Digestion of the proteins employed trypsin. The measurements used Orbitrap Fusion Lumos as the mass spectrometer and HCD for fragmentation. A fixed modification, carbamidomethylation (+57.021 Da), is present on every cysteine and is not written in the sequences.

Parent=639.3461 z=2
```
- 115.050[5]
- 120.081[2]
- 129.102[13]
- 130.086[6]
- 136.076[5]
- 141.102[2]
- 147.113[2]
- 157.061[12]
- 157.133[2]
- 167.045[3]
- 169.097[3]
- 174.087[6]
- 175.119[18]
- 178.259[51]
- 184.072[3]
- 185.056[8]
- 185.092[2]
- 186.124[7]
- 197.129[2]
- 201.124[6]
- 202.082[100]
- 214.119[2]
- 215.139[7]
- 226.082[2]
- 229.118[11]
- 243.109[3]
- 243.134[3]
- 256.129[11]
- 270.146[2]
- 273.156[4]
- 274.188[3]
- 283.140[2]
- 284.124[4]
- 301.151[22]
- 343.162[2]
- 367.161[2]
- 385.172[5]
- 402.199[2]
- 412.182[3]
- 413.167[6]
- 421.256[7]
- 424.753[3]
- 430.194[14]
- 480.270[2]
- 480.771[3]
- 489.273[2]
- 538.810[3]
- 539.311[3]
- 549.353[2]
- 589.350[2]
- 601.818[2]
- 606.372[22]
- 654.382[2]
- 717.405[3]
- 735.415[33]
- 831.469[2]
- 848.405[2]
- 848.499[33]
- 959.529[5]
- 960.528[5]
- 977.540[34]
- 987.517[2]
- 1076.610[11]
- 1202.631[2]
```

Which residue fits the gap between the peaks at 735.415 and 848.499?
Between the peaks lies a gap of 113.084, matching leucine or isoleucine (L/I), for which the residue mass is 113.084.

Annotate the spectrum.
mz,ion
120.081,F immonium
174.087,a2
175.119,y1
184.072,b2-H2O
185.056,b2-NH3
186.124,int GK
201.124,int VE-CO
202.082,b2
214.119,int NV
215.139,int EI-CO
229.118,int VE
243.134,int EI
273.156,a3
274.188,y2
283.140,b3-H2O
284.124,b3-NH3
301.151,b3
343.162,int NVE
402.199,a4
412.182,b4-H2O
413.167,b4-NH3
421.256,y3
424.753,y7++
430.194,b4
480.270,y8-H2O++
489.273,y8++
538.810,y9++
539.311,y9++ M+1
549.353,y4
589.350,y5-NH3
606.372,y5
717.405,y6-H2O
735.415,y6
831.469,y7-NH3
848.499,y7
959.529,y8-H2O
960.528,y8-H2O M+1
977.540,y8
1076.610,y9

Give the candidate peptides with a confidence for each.
SNVEIEGKFVR
Confidence in the match: very high

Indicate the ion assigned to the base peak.
Assignment for m/z 202.082: b2, i.e. the first 2 residues (SN), charge 1+.

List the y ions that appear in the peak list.
y1, y2, y3, y4, y5, y6, y7, y8 and y9.

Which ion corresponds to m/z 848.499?
That's y7 at m/z 848.499, in other words the last 7 residues (IEGKFVR), charge 1+.